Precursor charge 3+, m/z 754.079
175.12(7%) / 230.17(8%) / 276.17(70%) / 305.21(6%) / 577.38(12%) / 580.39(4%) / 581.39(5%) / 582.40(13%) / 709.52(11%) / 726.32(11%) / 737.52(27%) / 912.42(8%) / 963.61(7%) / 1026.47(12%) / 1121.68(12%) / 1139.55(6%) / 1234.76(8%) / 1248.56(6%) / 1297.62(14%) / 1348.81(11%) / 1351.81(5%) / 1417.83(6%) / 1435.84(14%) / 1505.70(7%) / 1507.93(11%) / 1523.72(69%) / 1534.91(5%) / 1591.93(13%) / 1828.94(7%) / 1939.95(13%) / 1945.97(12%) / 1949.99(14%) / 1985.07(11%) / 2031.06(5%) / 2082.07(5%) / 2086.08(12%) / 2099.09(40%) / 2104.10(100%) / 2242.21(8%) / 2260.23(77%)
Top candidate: [TMTpro]-K[TMTpro]PEGTINSVGFMDTR
How sure: 0.99
PTMs: a TMTpro tag on the N-terminus and a TMTpro tag on K1; Calculated monoisotopic mass: 2259.2178 Da; Explained intensity: 59%; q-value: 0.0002; Neutral mass: 2259.215 Da; Residues whose order the peaks leave open: P2-E3, G4-T5, F11-D13
Labelled peaks: 2260.23 = p, 276.17 = y2, 1523.72 = y14, 737.52 = b1, 1435.84 = b8, 1297.62 = y12, 1591.93 = b10, 1026.47 = y9, 1121.68 = b5, 1348.81 = b7, 1985.07 = b13, 726.32 = y6, 709.52 = a1, 912.42 = y8, 1234.76 = b6, 175.12 = y1, 963.61 = b3, 1505.70 = y14-H2O, 1417.83 = b8-H2O, 305.21 = tag ion, 1139.55 = y10, 1534.91 = b9

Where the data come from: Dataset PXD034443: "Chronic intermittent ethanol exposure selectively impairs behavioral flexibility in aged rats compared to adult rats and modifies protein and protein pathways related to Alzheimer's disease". The sample was prepared from Rattus norvegicus. The protease here was trypsin. The mass spectrometer used for acquisition was Q Exactive HF.